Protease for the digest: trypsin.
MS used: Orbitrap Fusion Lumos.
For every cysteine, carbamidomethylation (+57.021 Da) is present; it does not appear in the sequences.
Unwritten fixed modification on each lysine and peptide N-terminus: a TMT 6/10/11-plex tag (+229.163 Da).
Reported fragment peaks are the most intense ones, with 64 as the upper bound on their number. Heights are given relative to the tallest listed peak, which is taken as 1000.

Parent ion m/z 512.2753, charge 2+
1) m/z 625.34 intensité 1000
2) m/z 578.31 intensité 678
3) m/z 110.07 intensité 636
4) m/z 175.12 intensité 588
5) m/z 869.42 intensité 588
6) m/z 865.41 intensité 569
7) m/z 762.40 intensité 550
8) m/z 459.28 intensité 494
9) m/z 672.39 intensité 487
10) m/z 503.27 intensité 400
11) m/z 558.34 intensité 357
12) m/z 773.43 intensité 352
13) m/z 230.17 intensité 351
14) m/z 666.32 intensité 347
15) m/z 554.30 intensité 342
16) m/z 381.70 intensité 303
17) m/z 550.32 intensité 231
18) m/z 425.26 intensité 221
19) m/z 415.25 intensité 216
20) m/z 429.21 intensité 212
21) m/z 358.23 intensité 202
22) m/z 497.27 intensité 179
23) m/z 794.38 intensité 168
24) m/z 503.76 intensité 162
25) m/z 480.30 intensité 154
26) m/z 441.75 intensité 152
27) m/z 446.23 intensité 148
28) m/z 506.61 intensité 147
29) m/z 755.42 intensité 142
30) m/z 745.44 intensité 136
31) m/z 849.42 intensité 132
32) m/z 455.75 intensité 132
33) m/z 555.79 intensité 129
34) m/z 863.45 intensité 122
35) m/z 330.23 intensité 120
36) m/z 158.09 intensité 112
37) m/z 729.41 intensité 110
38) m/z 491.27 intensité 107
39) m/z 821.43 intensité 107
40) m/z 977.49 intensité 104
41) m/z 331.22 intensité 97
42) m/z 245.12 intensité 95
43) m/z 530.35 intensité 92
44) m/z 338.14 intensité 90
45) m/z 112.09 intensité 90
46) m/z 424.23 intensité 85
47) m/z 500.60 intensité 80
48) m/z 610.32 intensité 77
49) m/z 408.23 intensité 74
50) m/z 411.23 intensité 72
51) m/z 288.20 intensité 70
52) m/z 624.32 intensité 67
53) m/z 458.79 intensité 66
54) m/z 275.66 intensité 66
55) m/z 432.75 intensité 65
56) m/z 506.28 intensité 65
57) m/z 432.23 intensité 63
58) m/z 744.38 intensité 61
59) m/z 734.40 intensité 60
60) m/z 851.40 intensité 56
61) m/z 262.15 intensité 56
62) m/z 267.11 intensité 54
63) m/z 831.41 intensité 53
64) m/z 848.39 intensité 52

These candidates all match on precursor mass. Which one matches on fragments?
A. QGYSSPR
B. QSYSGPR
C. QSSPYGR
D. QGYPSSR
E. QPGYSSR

Option D. The b and y ion matches total 7 for A, 4 for B, 4 for C, 9 for D and 6 for E.

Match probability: 90%
Ion assignments: 112.09 R-NH3 immonium; 158.09 y1-NH3; 175.12 y1; 230.17 cleaved tag; 245.12 y2-NH3; 262.15 y2; 330.23 a1; 358.23 b1; 415.25 b2; 429.21 y4-NH3; 446.23 y4; 503.27 prec-H2O^2; 503.76 prec-NH3^2; 550.32 a3; 578.31 b3; 666.32 y6; 734.40 a5; 744.38 b5-H2O; 762.40 b5; 821.43 a6; 831.41 b6-H2O; 849.42 b6
Likely co-fragmented peptide: TQVNTHAEHLR (3+), giving 288.20 y2; 425.26 y3; 459.28 b2; 554.30 y4; 558.34 b3; 625.34 y5; 672.39 b4; 773.43 b5; 863.45 y7; 977.49 y8